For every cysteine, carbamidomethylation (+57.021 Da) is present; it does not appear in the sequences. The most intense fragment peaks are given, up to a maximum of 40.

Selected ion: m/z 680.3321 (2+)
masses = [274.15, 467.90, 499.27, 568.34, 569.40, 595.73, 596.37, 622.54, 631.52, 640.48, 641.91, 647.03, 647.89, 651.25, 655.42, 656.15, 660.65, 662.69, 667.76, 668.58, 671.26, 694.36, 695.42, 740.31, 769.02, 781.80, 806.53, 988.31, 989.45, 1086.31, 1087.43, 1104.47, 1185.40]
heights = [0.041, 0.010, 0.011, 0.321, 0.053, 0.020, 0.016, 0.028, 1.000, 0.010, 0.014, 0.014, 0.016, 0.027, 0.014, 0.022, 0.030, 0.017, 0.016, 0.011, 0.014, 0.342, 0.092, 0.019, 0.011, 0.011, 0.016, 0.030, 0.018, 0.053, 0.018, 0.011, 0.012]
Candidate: VRGWS[+79.9663]PPPEVR
P(correct): 0.99
Lower-ranked matches: none
Precursor mass error: +0.0 ppm; Measured neutral mass: 1358.650 Da; Stretches of unproven order: V1-S5, P6-E9, V10-R11
Matched peaks: 274.15 -> y2, 568.34 -> b5-H3PO4, 569.40 -> b5-H3PO4 13C, 631.52 -> prec-H3PO4++, 694.36 -> y6, 695.42 -> y6 13C, 988.31 -> b9-H3PO4, 989.45 -> b9-H3PO4 13C

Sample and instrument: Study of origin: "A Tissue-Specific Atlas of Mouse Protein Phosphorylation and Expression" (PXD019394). Species: Mus musculus. Sample details: run type: fraction series; material: testis; extract: phosphopeptides, SCX-IMAC enrichment; fraction: 10. Digest: trypsin. Spectra from LTQ Orbitrap, fragmentation method CID. Fragment tolerance: 0.5 m/z.